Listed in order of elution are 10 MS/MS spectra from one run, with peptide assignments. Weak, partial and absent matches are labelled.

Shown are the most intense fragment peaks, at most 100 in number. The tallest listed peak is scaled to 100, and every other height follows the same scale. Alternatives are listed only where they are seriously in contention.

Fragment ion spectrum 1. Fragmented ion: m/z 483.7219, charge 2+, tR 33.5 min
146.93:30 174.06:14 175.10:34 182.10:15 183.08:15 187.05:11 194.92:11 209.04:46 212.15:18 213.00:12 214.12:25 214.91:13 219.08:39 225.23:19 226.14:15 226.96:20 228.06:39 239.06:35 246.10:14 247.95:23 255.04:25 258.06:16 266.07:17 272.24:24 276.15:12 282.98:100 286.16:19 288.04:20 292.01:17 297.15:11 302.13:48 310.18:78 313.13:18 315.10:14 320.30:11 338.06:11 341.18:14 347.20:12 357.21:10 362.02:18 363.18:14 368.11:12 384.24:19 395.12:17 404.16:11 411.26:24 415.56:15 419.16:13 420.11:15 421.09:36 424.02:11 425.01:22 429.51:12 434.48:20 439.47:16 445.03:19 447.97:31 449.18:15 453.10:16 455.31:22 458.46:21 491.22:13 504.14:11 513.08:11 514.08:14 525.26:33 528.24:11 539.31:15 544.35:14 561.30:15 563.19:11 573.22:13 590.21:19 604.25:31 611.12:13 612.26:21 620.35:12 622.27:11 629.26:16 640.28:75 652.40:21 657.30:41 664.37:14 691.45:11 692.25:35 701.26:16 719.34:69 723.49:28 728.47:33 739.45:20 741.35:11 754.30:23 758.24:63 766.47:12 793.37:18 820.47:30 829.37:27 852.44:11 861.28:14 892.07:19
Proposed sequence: HAFGDQ[+0.9840]YK [0.99]
Peak annotations: 209.04 [b2] | 310.18 [y2] | 421.09 [y3-H2O] | 528.24 [b5] | 611.12 [y5] | 657.30 [b6] | 758.24 [y6] | 820.47 [b7] | 829.37 [y7]

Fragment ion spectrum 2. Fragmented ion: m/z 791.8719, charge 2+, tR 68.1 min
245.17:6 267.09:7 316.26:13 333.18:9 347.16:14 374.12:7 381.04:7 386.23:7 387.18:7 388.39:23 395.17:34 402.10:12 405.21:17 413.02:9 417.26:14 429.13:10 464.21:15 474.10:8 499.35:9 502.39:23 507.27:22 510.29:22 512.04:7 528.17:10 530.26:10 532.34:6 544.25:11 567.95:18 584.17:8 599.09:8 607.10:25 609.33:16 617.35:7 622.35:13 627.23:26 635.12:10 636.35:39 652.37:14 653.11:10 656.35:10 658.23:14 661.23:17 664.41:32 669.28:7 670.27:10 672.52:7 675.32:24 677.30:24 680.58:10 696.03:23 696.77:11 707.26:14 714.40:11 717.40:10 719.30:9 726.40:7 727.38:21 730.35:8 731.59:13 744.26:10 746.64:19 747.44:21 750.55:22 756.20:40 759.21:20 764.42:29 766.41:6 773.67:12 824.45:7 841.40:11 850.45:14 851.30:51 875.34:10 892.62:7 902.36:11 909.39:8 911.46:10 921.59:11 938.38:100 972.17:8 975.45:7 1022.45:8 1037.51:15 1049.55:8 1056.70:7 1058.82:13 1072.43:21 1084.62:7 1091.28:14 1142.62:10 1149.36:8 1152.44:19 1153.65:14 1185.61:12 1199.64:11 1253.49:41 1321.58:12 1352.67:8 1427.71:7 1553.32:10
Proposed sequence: ETVTDVSSQQ[+0.9840]C[+57.0215]LSK [0.70] / ETVTDVSSQ[+0.9840]QC[+57.0215]LSK [0.25]
Peak annotations under the best match: 347.16 [y3] | 507.27 [y4] | 528.17 [b5-H2O] | 617.35 [a6] | 627.23 [b6-H2O] | 636.35 [y5] | 727.38 [y13++] | 764.42 [y6] | 851.30 [y7] | 938.38 [y8] | 1037.51 [y9] | 1152.44 [y10] | 1253.49 [y11] | 1321.58 [a12] | 1352.67 [y12]

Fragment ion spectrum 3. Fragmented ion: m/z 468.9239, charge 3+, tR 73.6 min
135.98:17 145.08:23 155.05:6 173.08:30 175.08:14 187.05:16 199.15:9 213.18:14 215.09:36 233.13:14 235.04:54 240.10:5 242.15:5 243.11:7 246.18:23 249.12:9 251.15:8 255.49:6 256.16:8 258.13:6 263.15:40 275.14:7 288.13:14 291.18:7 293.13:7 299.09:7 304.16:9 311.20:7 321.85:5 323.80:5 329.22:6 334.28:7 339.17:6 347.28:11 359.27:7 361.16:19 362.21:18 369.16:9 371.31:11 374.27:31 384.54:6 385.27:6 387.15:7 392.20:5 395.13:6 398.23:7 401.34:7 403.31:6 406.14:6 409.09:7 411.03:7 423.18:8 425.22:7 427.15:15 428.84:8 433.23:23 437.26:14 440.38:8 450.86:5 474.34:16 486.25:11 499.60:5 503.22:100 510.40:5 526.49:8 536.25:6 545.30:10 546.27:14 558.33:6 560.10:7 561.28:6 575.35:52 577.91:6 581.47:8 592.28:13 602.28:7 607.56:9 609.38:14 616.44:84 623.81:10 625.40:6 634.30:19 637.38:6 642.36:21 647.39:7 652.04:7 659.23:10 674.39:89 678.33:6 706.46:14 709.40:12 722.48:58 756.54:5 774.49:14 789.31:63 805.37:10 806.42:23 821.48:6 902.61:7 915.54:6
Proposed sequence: KLESSPFIEQAR [0.90]
Peak annotations: 175.08 [y1] | 242.15 [b2] | 246.18 [y2] | 371.31 [b3] | 374.27 [y3] | 474.34 [y8++] | 486.25 [y4-NH3] | 503.22 [y4] | 545.30 [b5] | 616.44 [y5] | 642.36 [b6] | 789.31 [b7] | 902.61 [b8]

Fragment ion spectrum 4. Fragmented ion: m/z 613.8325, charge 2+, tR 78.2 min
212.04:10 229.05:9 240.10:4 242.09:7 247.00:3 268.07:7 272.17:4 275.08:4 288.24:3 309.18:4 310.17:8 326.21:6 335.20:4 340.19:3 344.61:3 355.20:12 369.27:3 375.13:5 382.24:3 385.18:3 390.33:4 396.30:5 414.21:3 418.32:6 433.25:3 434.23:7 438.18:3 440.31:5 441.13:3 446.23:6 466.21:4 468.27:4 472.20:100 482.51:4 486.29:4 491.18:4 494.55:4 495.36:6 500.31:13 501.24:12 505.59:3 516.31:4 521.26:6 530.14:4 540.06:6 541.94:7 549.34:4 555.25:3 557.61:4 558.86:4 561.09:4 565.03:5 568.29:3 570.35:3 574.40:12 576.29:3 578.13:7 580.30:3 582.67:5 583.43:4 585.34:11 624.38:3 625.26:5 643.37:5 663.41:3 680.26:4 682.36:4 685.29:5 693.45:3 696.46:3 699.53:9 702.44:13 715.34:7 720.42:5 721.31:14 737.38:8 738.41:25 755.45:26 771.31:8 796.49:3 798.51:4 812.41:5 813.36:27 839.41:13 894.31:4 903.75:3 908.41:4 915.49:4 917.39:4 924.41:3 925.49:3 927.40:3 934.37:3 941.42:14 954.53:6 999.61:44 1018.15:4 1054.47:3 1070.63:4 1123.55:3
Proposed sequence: ATLQNNLPGE[+14.0157]R [0.85]
Peak annotations: 268.07 [b3-H2O] | 375.13 [y3] | 396.30 [b4-H2O] | 414.21 [b4] | 472.20 [y4] | 500.31 [a5] | 568.29 [y5-NH3] | 585.34 [y5] | 624.38 [b6-H2O] | 625.26 [b6-NH3] | 682.36 [y6-NH3] | 699.53 [y6] | 737.38 [b7-H2O] | 738.41 [b7-NH3] | 755.45 [b7] | 813.36 [y7] | 924.41 [y8-NH3] | 941.42 [y8] | 1054.47 [y9]

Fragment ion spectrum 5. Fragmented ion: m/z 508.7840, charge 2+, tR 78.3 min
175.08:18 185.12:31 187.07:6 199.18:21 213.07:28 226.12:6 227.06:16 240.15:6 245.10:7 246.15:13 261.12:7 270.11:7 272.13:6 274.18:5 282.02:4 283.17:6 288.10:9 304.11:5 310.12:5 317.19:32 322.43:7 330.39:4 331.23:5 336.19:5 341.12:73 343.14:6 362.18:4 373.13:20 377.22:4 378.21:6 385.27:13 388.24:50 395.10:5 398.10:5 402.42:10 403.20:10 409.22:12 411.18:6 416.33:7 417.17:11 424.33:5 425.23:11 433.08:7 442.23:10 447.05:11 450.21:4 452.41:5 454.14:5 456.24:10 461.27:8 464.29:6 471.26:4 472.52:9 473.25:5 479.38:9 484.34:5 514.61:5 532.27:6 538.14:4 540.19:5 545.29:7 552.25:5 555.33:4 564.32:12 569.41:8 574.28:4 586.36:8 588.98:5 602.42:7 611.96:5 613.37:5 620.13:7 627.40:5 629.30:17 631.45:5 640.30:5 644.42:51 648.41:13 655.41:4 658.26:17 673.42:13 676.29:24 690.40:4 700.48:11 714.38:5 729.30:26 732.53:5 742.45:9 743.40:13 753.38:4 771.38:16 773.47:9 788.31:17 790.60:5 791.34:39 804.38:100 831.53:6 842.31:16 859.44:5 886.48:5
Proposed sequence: LVC[+57.0215]E[+14.0157]LAAAR [0.90]
Peak annotations: 175.08 [y1] | 185.12 [a2] | 213.07 [b2] | 246.15 [y2] | 317.19 [y3] | 373.13 [b3] | 388.24 [y4] | 629.30 [b5] | 644.42 [y6] | 700.48 [b6] | 743.40 [a7] | 753.38 [b7-H2O] | 771.38 [b7] | 804.38 [y7] | 842.31 [b8]

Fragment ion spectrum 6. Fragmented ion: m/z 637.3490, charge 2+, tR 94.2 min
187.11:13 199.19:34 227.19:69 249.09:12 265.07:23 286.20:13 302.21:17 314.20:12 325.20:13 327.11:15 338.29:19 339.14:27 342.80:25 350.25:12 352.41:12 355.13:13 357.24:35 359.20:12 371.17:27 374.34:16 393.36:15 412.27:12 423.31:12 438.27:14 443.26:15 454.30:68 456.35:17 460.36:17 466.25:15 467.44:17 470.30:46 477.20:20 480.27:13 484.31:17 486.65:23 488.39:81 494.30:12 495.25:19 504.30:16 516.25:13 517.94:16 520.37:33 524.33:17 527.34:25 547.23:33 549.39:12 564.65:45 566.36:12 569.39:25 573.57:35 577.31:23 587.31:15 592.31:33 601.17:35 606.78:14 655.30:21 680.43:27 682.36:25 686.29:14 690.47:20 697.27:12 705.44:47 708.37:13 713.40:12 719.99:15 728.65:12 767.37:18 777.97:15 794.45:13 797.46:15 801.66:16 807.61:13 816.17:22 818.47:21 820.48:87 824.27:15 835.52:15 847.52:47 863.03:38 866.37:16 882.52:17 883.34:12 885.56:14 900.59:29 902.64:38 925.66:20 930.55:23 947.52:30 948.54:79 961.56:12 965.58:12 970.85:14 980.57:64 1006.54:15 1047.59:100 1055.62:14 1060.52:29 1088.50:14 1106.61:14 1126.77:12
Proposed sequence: LLVQN[+0.9840]QGEMIK [0.95]
Peak annotations: 199.19 [a2] | 227.19 [b2] | 454.30 [b4] | 520.37 [y4] | 524.33 [y9++] | 569.39 [b5] | 577.31 [y5] | 680.43 [b6-NH3] | 705.44 [y6] | 820.48 [y7] | 930.55 [y8-H2O] | 948.54 [y8] | 1047.59 [y9]

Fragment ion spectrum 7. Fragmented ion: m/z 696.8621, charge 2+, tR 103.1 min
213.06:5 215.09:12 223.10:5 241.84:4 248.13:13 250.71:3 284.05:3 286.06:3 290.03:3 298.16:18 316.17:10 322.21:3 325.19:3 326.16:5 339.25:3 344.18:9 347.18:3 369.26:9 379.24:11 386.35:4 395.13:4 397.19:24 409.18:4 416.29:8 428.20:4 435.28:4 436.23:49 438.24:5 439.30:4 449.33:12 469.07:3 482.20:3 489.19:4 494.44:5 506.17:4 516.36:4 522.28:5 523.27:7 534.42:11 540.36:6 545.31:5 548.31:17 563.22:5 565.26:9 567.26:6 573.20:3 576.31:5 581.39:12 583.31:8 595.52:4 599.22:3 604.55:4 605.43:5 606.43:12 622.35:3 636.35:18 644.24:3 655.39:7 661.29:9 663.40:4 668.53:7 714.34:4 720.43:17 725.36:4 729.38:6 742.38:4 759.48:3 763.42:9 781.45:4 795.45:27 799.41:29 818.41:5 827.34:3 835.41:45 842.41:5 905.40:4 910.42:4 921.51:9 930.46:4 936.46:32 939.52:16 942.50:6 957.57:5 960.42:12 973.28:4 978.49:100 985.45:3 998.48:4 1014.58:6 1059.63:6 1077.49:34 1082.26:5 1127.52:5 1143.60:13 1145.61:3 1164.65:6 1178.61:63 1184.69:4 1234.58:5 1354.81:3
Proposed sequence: TLTVE[+14.0157]DNGIGMTK [0.90]
Peak annotations: 215.09 [b2] | 248.13 [y2] | 298.16 [b3-H2O] | 316.17 [b3] | 379.24 [y3] | 397.19 [b4-H2O] | 436.23 [y4] | 540.36 [b5-H2O] | 606.43 [y6] | 655.39 [b6-H2O] | 720.43 [y7] | 818.41 [y8-NH3] | 827.34 [b8-NH3] | 835.41 [y8] | 939.52 [b9-H2O] | 957.57 [b9] | 960.42 [y9-H2O] | 978.49 [y9] | 1014.58 [b10] | 1077.49 [y10] | 1127.52 [b11-H2O] | 1145.61 [b11] | 1178.61 [y11]

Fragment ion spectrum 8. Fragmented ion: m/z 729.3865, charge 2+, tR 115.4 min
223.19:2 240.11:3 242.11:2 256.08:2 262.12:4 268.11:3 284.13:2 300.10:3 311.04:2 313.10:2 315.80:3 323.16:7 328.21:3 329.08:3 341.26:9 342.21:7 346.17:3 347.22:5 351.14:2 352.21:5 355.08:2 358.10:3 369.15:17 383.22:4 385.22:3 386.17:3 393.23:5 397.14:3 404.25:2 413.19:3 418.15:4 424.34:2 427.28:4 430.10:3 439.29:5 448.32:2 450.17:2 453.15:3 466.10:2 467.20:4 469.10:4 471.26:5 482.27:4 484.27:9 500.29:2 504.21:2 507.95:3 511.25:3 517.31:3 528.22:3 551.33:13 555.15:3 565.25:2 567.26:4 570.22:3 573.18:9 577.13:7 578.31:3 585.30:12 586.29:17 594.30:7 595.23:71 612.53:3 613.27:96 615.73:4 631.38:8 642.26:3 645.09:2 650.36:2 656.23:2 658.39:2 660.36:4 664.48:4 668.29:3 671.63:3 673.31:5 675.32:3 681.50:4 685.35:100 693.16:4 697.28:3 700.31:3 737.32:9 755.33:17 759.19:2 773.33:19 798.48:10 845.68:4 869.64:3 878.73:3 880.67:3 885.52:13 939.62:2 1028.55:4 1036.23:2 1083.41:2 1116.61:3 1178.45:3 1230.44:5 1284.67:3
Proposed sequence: GAVDSE[+14.0157]SIPLNVSR [0.40]
Peak annotations: 262.12 [y2] | 430.10 [b5] | 555.15 [b6-H2O] | 573.18 [b6] | 642.26 [b7-H2O] | 660.36 [b7] | 668.29 [y6-NH3] | 685.35 [y6] | 755.33 [b8-H2O] | 773.33 [b8] | 798.48 [y7] | 885.52 [y8] | 1028.55 [y9]

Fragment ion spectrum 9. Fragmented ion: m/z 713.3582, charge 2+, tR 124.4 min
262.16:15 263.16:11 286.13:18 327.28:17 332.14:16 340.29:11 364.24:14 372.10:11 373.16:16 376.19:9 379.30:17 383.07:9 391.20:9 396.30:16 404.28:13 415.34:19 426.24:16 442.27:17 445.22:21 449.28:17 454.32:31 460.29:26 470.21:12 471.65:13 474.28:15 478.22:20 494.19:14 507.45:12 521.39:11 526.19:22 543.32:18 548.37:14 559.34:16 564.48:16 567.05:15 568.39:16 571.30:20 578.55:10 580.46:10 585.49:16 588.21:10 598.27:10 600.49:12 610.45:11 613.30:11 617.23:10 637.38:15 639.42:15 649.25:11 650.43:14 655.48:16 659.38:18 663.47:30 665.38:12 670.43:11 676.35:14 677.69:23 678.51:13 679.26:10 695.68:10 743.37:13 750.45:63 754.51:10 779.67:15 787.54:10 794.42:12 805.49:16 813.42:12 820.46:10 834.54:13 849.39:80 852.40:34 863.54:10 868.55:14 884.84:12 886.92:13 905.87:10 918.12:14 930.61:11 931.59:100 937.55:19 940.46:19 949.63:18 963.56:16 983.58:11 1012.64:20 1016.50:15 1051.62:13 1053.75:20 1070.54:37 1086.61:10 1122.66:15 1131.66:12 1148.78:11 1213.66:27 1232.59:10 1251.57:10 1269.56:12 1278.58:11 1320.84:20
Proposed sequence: IVNSYVSDVME[+14.0157]R [0.85]
Peak annotations: 327.28 [b3] | 396.30 [b4-H2O] | 449.28 [y3] | 548.37 [y4] | 559.34 [b5-H2O] | 659.38 [b6-NH3] | 663.47 [y5] | 750.45 [y6] | 849.39 [y7] | 1012.64 [y8] | 1213.66 [y10]

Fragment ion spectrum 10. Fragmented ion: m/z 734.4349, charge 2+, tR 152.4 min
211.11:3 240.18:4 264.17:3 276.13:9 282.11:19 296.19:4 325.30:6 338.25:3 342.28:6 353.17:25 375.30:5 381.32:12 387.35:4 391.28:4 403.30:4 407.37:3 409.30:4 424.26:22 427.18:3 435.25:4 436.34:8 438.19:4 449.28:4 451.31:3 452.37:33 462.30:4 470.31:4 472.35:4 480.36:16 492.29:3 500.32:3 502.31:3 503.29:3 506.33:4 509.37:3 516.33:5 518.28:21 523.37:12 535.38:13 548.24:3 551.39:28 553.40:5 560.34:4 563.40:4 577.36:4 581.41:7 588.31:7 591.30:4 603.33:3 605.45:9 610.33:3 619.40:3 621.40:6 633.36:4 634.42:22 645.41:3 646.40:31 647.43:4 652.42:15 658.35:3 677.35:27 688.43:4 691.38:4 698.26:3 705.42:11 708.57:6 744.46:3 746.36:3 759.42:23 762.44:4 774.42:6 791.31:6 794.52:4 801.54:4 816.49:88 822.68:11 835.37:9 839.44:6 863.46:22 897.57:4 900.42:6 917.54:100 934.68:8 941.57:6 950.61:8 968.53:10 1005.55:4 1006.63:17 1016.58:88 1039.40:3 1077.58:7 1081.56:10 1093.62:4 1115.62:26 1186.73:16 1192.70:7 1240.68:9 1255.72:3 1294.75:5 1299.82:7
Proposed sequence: APLAVVTGLQE[+14.0157]VTR [0.90]
Peak annotations: 264.17 [b3-H2O] | 276.13 [y2] | 282.11 [b3] | 325.30 [a4] | 353.17 [b4] | 375.30 [y3] | 424.26 [a5] | 452.37 [b5] | 518.28 [y4] | 523.37 [a6] | 551.39 [b6] | 634.42 [b7-H2O] | 646.40 [y5] | 647.43 [y5 isotope] | 652.42 [b7] | 691.38 [b8-H2O] | 759.42 [y6] | 794.52 [a9] | 816.49 [y7] | 822.68 [b9] | 917.54 [y8] | 950.61 [b10] | 1016.58 [y9] | 1093.62 [b11] | 1115.62 [y10] | 1186.73 [y11] | 1192.70 [b12] | 1299.82 [y12]

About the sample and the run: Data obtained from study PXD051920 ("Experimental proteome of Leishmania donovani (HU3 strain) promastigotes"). organism=Leishmania donovani. Deep proteome profiling of Leishmania donovani HU3 promastigotes used for proteogenomic re-annotation of the genome, including new protein-coding genes, N-terminal extensions and post-translational modifications. A single cultured sample was digested by different procedures (S-Trap or in-gel, trypsin or chymotrypsin) and analysed by LC-MS/MS; there are no experimental groups. Sample details: strain: HU3; material: promastigote cells; time: mid-logarithmic growth phase; medium: RPMI with 10% fetal bovine serum and hemin. Protease used: trypsin. Spectrometer: LTQ Orbitrap Velos. Low-resolution MS/MS; allow 0.5 m/z on fragment masses.